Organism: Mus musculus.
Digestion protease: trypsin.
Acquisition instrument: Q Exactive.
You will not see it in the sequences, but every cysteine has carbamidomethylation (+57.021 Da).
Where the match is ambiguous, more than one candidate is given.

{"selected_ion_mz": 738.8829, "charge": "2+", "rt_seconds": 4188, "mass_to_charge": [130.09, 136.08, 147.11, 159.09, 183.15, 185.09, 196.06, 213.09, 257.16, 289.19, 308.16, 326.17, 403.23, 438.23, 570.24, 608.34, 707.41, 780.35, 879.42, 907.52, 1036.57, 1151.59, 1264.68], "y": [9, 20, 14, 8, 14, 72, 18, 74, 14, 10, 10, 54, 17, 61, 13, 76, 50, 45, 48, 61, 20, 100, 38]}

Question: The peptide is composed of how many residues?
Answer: The peptide is 13 residues long.

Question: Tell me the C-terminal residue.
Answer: K, that is, lysine.

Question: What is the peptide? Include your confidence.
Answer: DPLN[+0.9840]ETVVGLYQK
Chance of being right: 99%

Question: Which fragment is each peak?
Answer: 147.11 = y1 +K | 438.23 = y3 +YQ | 608.34 = y5 +GL | 707.41 = y6 +V | 907.52 = y8 +TV | 1036.57 = y9 +E | 1151.59 = y10 +N[+0.9840] | 1264.68 = y11 +L | 213.09 = b2 +DP | 326.17 = b3 +L | 570.24 = b5 +N[+0.9840]E | 130.09 = y1-NH3 | 257.16 = y2-H2O | 308.16 = b3-H2O | 185.09 = a2 | 136.08 = Imm-Y

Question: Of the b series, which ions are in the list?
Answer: b2, b3 and b5.

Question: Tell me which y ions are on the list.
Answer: y1, y3, y5, y6, y8, y9, y10 and y11.

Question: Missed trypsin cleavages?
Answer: Missed sites: 0.